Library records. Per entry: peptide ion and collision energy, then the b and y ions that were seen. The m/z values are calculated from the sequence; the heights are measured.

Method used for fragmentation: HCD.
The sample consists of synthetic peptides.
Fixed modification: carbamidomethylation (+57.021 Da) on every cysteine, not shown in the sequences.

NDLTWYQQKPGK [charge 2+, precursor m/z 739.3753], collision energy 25
[
- 301.187 <1000> [y3]
- 343.161 <548> [b3]
- 230.077 <503> [b2]
- 848.462 <495> [y7]
- 444.209 <466> [b4]
- 624.840 <462> [y10^2]
- 1034.542 <461> [y8]
- 1135.589 <400> [y9]
- 685.399 <243> [y6]
- 429.282 <230> [y4]
- 568.298 <202> [y9^2]
- 557.341 <145> [y5]
- 682.354 <106> [y11^2]
- 517.775 <84> [y8^2]
- 1177.564 <78> [b9]
- 793.352 <72> [b6]
- 630.288 <60> [b5]
- 1049.469 <57> [b8]
- 204.134 <55> [y2]
- 1248.674 <48> [y10]
- 147.113 <41> [y1]
- 921.410 <40> [b7]
- 1274.616 <9> [b10]
- 1331.638 <7> [b11]
- 666.323 <7> [b11^2]
- 424.735 <5> [y7^2]
- 637.812 <3> [b10^2]
]

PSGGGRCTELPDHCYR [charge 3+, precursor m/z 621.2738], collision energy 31
[
- 882.881 <1000> [y15^2]
- 839.365 <571> [y14^2]
- 847.352 <388> [y6]
- 635.272 <326> [y4]
- 424.179 <302> [y6^2]
- 451.693 <245> [b9^2]
- 902.378 <234> [b9]
- 508.235 <149> [b10^2]
- 1015.463 <148> [b10]
- 318.140 <81> [y4^2]
- 185.092 <69> [b2]
- 175.119 <55> [y1]
- 498.213 <54> [y3]
- 480.721 <48> [y7^2]
- 750.299 <47> [y5]
]

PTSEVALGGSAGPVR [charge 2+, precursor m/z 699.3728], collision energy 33
[
- 700.374 <1000> [y8]
- 884.495 <908> [y10]
- 813.458 <551> [y9]
- 415.182 <531> [b4]
- 1199.638 <312> [y13]
- 983.563 <266> [y11]
- 199.108 <262> [b2]
- 643.352 <202> [y7]
- 585.288 <179> [b6]
- 514.251 <179> [b5]
- 1300.686 <130> [y14]
- 1112.606 <105> [y12]
- 286.140 <98> [b3]
- 175.119 <95> [y1]
- 428.262 <71> [y4]
- 586.331 <57> [y6]
- 499.299 <52> [y5]
- 698.372 <43> [b7]
- 371.240 <32> [y3]
- 755.393 <9> [b8]
]

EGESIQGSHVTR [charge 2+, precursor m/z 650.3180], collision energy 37
[
- 784.406 <1000> [y7]
- 656.347 <830> [y6]
- 984.522 <284> [y9]
- 897.490 <225> [y8]
- 276.167 <164> [y2]
- 599.326 <141> [y5]
- 187.071 <129> [b2]
- 175.119 <123> [y1]
- 512.294 <122> [y4]
- 375.235 <118> [y3]
- 316.114 <97> [b3]
- 392.707 <49> [y7^2]
- 1113.565 <46> [y10]
- 492.765 <44> [y9^2]
- 403.146 <41> [b4]
- 449.249 <39> [y8^2]
- 516.230 <25> [b5]
- 585.797 <20> [y11^2]
- 328.677 <20> [y6^2]
- 1170.586 <19> [y11]
]

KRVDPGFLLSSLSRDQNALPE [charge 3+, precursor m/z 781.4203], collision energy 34
[
- 245.113 <1000> [y2]
- 499.299 <413> [b4]
- 1049.574 <177> [b19^2]
- 993.032 <156> [b18^2]
- 148.060 <69> [y1]
- 957.513 <65> [b17^2]
- 457.266 <49> [b8^2]
- 836.462 <47> [b15^2]
- 513.808 <39> [b9^2]
- 800.441 <33> [b7]
- 900.492 <32> [b16^2]
- 358.197 <29> [y3]
- 913.525 <26> [b8]
- 778.949 <22> [b14^2]
- 400.724 <18> [b7^2]
- 557.324 <17> [b10^2]
- 285.203 <9> [b2]
]

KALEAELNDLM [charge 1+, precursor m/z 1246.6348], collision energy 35
[
- 642.346 <1000> [b6]
- 984.500 <875> [b9]
- 755.430 <825> [b7]
- 513.303 <647> [b5]
- 442.266 <505> [b4]
- 313.223 <341> [b3]
- 1097.584 <317> [b10]
- 869.473 <297> [b8]
- 200.139 <94> [b2]
- 263.142 <60> [y2]
- 150.058 <28> [y1]
]

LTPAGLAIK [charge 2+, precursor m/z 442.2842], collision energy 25
[
- 335.218 <1000> [y7^2]
- 669.429 <460> [y7]
- 215.139 <146> [b2]
- 572.377 <49> [y6]
- 501.340 <41> [y5]
- 385.742 <29> [y8^2]
- 147.113 <15> [y1]
- 770.477 <11> [y8]
- 331.234 <9> [y3]
- 260.197 <5> [y2]
- 444.318 <2> [y4]
- 624.372 <1> [b7]
- 383.229 <1> [b4]
]